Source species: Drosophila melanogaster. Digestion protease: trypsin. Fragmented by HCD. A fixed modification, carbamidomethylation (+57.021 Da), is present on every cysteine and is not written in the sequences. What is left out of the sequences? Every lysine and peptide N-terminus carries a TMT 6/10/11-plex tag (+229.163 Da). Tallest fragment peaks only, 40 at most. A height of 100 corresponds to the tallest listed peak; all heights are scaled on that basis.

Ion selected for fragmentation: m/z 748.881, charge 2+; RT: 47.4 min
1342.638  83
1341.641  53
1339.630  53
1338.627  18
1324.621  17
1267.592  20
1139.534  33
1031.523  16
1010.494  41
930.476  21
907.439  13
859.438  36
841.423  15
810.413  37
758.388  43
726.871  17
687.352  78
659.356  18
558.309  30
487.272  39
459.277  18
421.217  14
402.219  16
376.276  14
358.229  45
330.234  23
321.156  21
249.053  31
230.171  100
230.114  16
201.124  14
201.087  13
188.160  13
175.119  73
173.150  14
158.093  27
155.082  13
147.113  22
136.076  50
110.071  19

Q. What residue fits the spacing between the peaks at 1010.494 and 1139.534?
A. Taking the difference yields 129.040, in agreement with glutamate (E), residue mass 129.043.

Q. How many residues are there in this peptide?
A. The peptide has 11 residues.

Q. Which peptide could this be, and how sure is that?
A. QEAEATATQYR
Match probability: 99%

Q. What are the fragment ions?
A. 136.076 is imm(Y) | 158.093 is y1-NH3 | 175.119 is y1 | 201.087 is internal EA | 230.114 is internal TQ | 230.171 is cleaved tag | 321.156 is y2-NH3 | 330.234 is a1 | 358.229 is b1 | 459.277 is a2 | 487.272 is b2 | 558.309 is b3 | 659.356 is a4 | 687.352 is b4 | 758.388 is b5 | 810.413 is y7 | 841.423 is b6-H2O | 859.438 is b6 | 930.476 is b7 | 1010.494 is y9 | 1031.523 is b8 | 1139.534 is y10